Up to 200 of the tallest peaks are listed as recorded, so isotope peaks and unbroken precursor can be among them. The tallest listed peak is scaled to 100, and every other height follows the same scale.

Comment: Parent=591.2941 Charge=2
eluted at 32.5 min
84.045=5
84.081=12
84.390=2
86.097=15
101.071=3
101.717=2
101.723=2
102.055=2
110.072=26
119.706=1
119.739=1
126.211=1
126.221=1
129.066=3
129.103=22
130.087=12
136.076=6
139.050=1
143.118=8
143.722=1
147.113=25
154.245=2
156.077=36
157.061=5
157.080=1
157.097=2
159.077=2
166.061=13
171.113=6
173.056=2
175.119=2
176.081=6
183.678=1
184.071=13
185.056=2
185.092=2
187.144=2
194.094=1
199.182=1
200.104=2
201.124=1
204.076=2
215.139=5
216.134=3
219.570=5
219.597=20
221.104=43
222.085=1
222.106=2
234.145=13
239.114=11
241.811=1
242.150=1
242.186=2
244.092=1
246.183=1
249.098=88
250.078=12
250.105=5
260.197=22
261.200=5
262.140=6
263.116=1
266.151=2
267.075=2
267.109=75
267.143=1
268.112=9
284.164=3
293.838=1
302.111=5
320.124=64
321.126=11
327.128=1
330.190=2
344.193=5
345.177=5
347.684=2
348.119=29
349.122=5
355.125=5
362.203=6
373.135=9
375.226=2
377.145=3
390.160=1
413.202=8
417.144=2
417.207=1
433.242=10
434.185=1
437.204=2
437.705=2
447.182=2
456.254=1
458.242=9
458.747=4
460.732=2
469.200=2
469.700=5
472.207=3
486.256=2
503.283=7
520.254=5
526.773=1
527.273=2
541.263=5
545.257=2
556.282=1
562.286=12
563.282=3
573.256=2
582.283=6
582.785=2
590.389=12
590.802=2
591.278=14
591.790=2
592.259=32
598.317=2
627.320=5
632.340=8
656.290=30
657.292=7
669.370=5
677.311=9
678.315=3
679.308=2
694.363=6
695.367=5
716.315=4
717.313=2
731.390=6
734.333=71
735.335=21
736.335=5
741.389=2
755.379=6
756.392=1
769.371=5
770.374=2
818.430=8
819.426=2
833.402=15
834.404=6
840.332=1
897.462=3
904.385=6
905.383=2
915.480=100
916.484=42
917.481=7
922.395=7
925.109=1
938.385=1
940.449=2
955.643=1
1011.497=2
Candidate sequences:
  EHPSVEQDIK	secure, 99%
Molecular formula: C50H80N14O19
Precursor mass error: +1.0 ppm
Explained intensity: 47%
Source protein: Armadillo repeat-containing protein 6 homolog (CG5721, Q7K486)
Protein positions: 429-438
Order not shown by the fragments: V5-E6
Explained peaks: [(84.045, "immonium E-H2O"), (84.081, "immonium K-NH3"), (86.097, "immonium L/I"), (101.071, "immonium Q"), (102.055, "a1"), (110.072, "immonium H"), (129.103, "y1-H2O"), (130.087, "y1-NH3"), (147.113, "y1"), (157.097, "internal PS-CO"), (185.092, "internal PS"), (239.114, "a2"), (242.186, "y2-H2O"), (244.092, "internal QD"), (249.098, "b2-H2O"), (260.197, "y2"), (261.200, "y2 M+1"), (266.151, "internal PSV-H2O"), (267.109, "b2"), (268.112, "b2 M+1"), (284.164, "internal PSV"), (355.125, "internal EQD-H2O"), (373.135, "internal EQD"), (375.226, "y3"), (413.202, "internal PSVE"), (458.242, "y8²⁺"), (458.747, "y8²⁺ M+1"), (472.207, "internal VEQD"), (486.256, "y4-NH3"), (503.283, "y4"), (526.773, "y9²⁺"), (541.263, "internal PSVEQ"), (582.283, "p-H2O²⁺"), (582.785, "p-H2O²⁺ M+1"), (656.290, "internal PSVEQD"), (657.292, "internal PSVEQD M+1"), (679.308, "b6"), (731.390, "y6"), (818.430, "y7"), (819.426, "y7 M+1"), (897.462, "y8-H2O"), (904.385, "b8-H2O"), (905.383, "b8-H2O M+1"), (915.480, "y8"), (916.484, "y8 M+1"), (917.481, "y8 M+2"), (922.395, "b8")]

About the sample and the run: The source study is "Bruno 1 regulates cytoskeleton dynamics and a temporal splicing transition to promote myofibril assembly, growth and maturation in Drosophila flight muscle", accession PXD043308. This sample is of Drosophila melanogaster origin. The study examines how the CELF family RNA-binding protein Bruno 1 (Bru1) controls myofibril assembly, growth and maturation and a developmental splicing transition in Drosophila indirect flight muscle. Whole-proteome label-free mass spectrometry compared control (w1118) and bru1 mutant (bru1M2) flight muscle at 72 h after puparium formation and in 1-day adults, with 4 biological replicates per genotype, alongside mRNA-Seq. Recorded for this sample: material: flight muscle. The enzyme used for digestion was trypsin. Fragmentation by HCD; spectra measured on Q Exactive HF.